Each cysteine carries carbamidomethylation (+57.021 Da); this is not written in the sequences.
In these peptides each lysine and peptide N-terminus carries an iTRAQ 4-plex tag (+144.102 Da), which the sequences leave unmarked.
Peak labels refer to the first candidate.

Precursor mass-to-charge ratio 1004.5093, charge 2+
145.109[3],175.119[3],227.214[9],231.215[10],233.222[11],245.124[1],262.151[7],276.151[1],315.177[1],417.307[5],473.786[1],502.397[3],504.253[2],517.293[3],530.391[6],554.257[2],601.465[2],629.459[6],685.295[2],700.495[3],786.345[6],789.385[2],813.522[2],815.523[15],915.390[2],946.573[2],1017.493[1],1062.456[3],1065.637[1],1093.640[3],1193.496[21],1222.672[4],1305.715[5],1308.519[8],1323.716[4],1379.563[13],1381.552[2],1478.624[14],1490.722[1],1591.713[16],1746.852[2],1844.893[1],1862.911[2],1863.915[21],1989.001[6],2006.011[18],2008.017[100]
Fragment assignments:
145.109 cleaved tag
175.119 y1
245.124 y2-NH3
262.151 y2
417.307 b1
502.397 a2
530.391 b2
554.257 y4
601.465 a3
629.459 b3
685.295 y5
700.495 b4
786.345 y6
815.523 b5
915.390 y7
1062.456 y8
1065.637 a7
1093.640 b7
1193.496 y9
1222.672 b8
1305.715 b9-H2O
1308.519 y10
1323.716 b9
1379.563 y11
1478.624 y12
1591.713 y13
2008.017 precursor
Peptide: KLVADMFETMYESR
Est. probability: 99%
Modifications: only the fixed ones; Elemental formula: C83[13C]6H142N20[15N]2O26S2; Calculated monoisotopic mass: 2007.0049 Da; Precursor error: -0.4 ppm; Matched intensity: 72%; Bonds covered: 12 of 13; Species: Neisseria gonorrhoeae; Precursor neutral mass: 2007.004 Da; Stretches of unproven order: Y11-E12

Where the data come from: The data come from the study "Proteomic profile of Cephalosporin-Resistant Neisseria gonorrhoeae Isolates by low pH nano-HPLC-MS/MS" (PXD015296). The analysed material came from Neisseria gonorrhoeae. Digestion protease: trypsin. The spectra were recorded on Q Exactive.